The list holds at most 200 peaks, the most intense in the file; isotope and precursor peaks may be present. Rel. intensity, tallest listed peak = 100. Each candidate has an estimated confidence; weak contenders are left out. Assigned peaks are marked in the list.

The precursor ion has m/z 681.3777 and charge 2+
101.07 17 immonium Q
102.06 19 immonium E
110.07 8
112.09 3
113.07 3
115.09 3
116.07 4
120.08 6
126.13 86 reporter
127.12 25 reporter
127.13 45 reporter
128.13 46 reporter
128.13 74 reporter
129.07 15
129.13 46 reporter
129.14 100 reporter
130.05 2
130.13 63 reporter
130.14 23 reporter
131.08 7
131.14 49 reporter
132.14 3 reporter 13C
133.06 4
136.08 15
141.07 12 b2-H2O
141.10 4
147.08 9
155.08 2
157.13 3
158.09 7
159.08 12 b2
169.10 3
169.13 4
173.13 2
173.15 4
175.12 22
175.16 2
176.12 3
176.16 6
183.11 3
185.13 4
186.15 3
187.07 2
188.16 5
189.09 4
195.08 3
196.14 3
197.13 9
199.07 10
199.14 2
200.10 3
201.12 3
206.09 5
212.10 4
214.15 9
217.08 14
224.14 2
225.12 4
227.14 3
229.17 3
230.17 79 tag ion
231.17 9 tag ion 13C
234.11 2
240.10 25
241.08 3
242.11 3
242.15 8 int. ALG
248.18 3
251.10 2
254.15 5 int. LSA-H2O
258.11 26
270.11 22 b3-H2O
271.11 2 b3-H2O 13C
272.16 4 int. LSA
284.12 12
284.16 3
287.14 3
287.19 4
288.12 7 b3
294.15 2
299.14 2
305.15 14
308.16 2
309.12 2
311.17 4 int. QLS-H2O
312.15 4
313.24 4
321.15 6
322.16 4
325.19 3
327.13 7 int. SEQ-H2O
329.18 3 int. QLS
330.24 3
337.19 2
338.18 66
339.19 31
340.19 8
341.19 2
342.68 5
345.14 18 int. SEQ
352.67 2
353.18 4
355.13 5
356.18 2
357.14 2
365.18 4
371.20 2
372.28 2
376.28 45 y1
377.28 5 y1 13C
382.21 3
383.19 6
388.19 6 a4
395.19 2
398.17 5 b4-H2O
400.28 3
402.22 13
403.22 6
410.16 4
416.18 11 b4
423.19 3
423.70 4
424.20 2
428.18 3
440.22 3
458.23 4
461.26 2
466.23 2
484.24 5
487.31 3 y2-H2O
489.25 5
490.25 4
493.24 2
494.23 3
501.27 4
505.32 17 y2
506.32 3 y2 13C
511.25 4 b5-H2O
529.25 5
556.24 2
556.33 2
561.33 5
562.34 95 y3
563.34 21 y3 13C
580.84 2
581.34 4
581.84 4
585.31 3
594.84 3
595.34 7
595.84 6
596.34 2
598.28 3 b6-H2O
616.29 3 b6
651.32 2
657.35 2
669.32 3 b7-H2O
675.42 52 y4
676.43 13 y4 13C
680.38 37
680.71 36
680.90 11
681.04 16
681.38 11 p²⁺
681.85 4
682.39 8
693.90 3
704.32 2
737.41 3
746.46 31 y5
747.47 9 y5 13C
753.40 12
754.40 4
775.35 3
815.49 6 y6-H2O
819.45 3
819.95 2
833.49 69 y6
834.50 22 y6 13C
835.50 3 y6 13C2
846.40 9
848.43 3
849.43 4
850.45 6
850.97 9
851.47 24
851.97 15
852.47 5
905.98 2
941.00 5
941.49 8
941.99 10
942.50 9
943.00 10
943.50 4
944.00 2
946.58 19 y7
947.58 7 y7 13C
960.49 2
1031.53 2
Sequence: ASEQLSALGEK[TMT6plex]
Confidence: confident, 99%
Formula: C55[13C]4H101N14[15N]O21
Bonds covered: 9 of 10
Organism: Canis lupus
Order not shown by the fragments: A1-S2

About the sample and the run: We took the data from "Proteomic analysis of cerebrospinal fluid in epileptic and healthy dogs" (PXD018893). The sample under study is from Canis lupus familiaris. The sample: material: cerebrospinal fluid. Proteins were digested with trypsin. Spectra from Q Exactive Plus.